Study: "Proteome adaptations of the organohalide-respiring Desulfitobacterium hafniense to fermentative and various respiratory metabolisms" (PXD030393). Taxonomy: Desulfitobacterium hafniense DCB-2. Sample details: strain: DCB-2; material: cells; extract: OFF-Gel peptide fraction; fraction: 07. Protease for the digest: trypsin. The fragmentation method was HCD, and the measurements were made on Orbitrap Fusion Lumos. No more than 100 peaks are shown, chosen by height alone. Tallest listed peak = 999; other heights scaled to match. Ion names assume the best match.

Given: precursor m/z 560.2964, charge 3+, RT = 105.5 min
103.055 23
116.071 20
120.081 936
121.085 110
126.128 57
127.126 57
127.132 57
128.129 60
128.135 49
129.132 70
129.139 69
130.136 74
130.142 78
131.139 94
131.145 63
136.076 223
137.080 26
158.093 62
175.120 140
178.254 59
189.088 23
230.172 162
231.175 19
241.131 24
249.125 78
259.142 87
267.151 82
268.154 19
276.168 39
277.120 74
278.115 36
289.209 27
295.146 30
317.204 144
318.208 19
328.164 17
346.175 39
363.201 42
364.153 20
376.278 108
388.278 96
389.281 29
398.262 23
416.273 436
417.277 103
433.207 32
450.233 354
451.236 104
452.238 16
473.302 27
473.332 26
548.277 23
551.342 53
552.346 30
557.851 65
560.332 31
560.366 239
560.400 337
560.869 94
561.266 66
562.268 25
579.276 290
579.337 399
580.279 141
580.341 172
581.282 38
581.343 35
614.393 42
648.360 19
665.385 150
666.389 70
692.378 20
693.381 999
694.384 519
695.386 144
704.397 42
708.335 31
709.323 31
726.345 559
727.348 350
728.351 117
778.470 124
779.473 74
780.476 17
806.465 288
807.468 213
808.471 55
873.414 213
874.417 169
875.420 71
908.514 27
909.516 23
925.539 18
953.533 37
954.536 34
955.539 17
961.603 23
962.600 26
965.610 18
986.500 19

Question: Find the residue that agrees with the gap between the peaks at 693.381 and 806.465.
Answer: The peaks are 113.084 apart, matching leucine or isoleucine (L/I) with residue mass 113.084.

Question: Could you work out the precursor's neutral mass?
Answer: Neutral mass: 1677.867 Da; formula: (m/z − 1.00728) × 3.

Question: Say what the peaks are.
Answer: y1 (175.120); y2 (276.168); y3 (363.201); y4 (450.233); y5 (579.276); y6 (726.345); y7 (873.414); y8 (986.500); b1 (317.204); b2 (416.273); b3 (579.337); b4 (693.381); b5 (806.465); b6 (953.533); y1-NH3 (158.093); y2-NH3 (259.142); y3-NH3 (346.175); y4-NH3 (433.207); y6-H2O (708.335); y6-NH3 (709.323); b2-H2O (398.262); a1 (289.209); a2 (388.278); a3 (551.342); a4 (665.385); a5 (778.470); a6 (925.539); int(ST) (189.088); int(FE-CO) (249.125); int(FF-CO) (267.151); int(FE) (277.120); int(YN) (278.115); int(FF) (295.146); int(FES) (364.153); immonium F (120.081); immonium Y (136.076); tag ion (230.172); tag reporter (126.128); tag reporter (127.126); tag reporter (127.132); tag reporter (128.129); tag reporter (128.135); tag reporter (129.132); tag reporter (129.139); tag reporter (130.136); tag reporter (130.142); tag reporter (131.139); tag reporter (131.145); immonium F M+1 (121.085); immonium Y M+1 (137.080); tag ion M+1 (231.175); int(FF-CO) M+1 (268.154); b1 M+1 (318.208); a2 M+1 (389.281); b2 M+1 (417.277); y4 M+1 (451.236); y4 M+2 (452.238); a3 M+1 (552.346); y5 M+1 (580.279); b3 M+1 (580.341); y5 M+2 (581.282); b3 M+2 (581.343); a4 M+1 (666.389); b4 M+1 (694.384); b4 M+2 (695.386); y6 M+1 (727.348); y6 M+2 (728.351); a5 M+1 (779.473); a5 M+2 (780.476); b5 M+1 (807.468); b5 M+2 (808.471); y7 M+1 (874.417); y7 M+2 (875.420); b6 M+1 (954.536); b6 M+2 (955.539)

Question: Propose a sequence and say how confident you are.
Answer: {"[TMT6plex]-SVYNLFFESSTR": "99%"}

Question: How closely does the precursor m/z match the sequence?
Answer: Theory gives m/z 560.2928; the error is then +6.5 ppm.